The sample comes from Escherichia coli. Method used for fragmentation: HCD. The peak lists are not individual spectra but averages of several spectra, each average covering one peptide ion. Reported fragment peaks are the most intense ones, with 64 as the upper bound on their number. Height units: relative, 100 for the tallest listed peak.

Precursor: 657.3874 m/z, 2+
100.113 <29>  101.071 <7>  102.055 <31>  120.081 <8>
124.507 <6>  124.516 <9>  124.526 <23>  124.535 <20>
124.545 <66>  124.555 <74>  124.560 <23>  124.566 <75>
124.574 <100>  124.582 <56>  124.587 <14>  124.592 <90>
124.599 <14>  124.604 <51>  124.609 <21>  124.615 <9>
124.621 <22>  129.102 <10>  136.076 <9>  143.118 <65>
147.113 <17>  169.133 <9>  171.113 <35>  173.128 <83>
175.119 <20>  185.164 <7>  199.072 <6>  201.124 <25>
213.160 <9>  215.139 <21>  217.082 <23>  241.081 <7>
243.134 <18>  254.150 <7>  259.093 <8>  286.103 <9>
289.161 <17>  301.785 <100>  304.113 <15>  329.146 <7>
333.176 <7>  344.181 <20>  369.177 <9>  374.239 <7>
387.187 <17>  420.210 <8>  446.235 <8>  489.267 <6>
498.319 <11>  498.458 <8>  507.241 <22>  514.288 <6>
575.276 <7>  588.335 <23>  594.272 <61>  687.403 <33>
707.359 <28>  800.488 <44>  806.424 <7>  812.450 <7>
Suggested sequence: GITDI[+14.0157]LVVDNLK (99%)
Mods: methylation on I5
Molecular formula: C59H104N14O19
Calculated monoisotopic mass: 1312.7602 Da
Matched intensity: 17%
Backbone bonds with an ion: 8 of 11
Protein's organism: Escherichia coli
Ion assignments:
100.113 <29> [?]  101.071 <7> [?]  102.055 <31> [?]  120.081 <8> [?]
124.507 <6> [?]  124.516 <9> [?]  124.526 <23> [?]  124.535 <20> [?]
124.545 <66> [?]  124.555 <74> [?]  124.560 <23> [?]  124.566 <75> [?]
124.574 <100> [?]  124.582 <56> [?]  124.587 <14> [?]  124.592 <90> [?]
124.599 <14> [?]  124.604 <51> [?]  124.609 <21> [?]  124.615 <9> [?]
124.621 <22> [?]  129.102 <10> [y1-18]  136.076 <9> [?]  143.118 <65> [a2]
147.113 <17> [y1]  169.133 <9> [?]  171.113 <35> [b2]  173.128 <83> [?]
175.119 <20> [?]  185.164 <7> [?]  199.072 <6> [?]  201.124 <25> [?]
213.160 <9> [?]  215.139 <21> [?]  217.082 <23> [?]  241.081 <7> [?]
243.134 <18> [?]  254.150 <7> [b3-18]  259.093 <8> [?]  286.103 <9> [?]
289.161 <17> [?]  301.785 <100> [?]  304.113 <15> [?]  329.146 <7> [?]
333.176 <7> [?]  344.181 <20> [?]  369.177 <9> [b4-18]  374.239 <7> [y3]
387.187 <17> [b4]  420.210 <8> [?]  446.235 <8> [?]  489.267 <6> [y4]
498.319 <11> [?]  498.458 <8> [?]  507.241 <22> [?]  514.288 <6> [b5]
575.276 <7> [?]  588.335 <23> [y5]  594.272 <61> [?]  687.403 <33> [y6]
707.359 <28> [?]  800.488 <44> [y7]  806.424 <7> [?]  812.450 <7> [?]